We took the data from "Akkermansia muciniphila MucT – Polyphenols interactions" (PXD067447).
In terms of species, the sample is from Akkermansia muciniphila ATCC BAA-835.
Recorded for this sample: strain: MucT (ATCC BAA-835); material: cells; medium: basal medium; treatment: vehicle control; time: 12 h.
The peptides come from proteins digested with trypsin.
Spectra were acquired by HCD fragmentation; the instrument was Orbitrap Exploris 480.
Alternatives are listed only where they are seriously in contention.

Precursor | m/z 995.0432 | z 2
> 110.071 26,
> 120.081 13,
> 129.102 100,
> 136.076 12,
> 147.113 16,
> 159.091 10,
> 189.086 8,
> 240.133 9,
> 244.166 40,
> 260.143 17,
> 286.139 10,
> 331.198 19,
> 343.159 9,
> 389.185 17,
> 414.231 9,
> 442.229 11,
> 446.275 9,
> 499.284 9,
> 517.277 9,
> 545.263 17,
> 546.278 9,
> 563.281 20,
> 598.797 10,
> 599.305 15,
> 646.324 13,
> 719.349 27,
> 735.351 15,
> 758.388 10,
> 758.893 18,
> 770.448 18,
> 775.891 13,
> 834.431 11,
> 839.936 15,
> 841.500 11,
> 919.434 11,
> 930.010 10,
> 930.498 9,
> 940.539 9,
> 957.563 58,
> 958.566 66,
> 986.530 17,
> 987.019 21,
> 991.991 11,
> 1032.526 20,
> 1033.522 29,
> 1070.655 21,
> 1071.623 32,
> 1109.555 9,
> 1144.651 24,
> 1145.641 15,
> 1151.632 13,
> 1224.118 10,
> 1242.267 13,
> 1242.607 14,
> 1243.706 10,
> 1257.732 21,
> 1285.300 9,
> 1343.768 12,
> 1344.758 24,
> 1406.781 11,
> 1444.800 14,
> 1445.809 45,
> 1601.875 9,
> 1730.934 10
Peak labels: y(1)-H2O at 129.102, y(1) at 147.113, immonium W at 159.091, y(2) at 244.166, b(2) at 260.143, int EGV at 286.139, y(3) at 331.198, b(3) at 389.185, b(6) at 646.324, b(8) at 919.434, y(9)-NH3 at 940.539, y(9) at 957.563, y(9) isotope at 958.566, parent-NH3++ at 986.530, b(9) at 1032.526, y(10) at 1070.655, y(12) at 1343.768, y(13) at 1444.800
Rank 1: MKEGVTSWLPTTLTLSPK
Match confidence: 0.99
PTMs: none; Matched intensity: 41%; Backbone bonds with an ion: 9 of 17; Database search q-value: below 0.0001; From protein: N-acetylglucosamine-6-phosphate deacetylase (Amuc_0948, B2UQP5); Position in protein: 86-103; Organism: Akkermansia muciniphila; Residues whose order the peaks leave open: M1-K2, G4-V5, S7-W8, P10-L15